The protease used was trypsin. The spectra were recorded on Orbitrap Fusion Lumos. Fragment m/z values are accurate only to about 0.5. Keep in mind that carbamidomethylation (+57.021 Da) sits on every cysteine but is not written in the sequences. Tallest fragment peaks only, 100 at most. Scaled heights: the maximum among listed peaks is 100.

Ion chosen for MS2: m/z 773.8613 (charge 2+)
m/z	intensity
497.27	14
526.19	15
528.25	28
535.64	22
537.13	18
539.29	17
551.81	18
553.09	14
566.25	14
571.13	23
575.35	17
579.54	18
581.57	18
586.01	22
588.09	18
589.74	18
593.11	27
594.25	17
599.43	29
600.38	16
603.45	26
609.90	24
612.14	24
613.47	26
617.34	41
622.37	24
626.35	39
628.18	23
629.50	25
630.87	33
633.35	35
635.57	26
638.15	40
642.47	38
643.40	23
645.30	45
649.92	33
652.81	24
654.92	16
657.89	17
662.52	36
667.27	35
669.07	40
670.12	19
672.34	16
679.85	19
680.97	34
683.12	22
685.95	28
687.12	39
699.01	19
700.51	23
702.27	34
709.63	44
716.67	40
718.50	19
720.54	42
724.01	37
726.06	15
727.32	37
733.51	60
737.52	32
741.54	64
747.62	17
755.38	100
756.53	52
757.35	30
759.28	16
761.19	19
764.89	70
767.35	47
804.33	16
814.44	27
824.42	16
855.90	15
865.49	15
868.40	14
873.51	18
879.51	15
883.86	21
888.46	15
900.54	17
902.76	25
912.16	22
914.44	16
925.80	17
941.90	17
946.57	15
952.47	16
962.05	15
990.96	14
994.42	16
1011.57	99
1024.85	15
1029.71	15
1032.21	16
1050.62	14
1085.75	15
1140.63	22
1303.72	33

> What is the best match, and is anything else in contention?
DKYEPASTNEHGAK
Conf.: strong

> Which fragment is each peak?
914.44 (y9) | 1011.57 (y10) | 1140.63 (y11) | 1303.72 (y12) | 716.67 (y13++) | 633.35 (b5) | 764.89 (precursor-H2O++)

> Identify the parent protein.
Sodium/potassium-transporting ATPase subunit alpha (ATP1A1, A0ABM5FQV5), residues 8 to 21.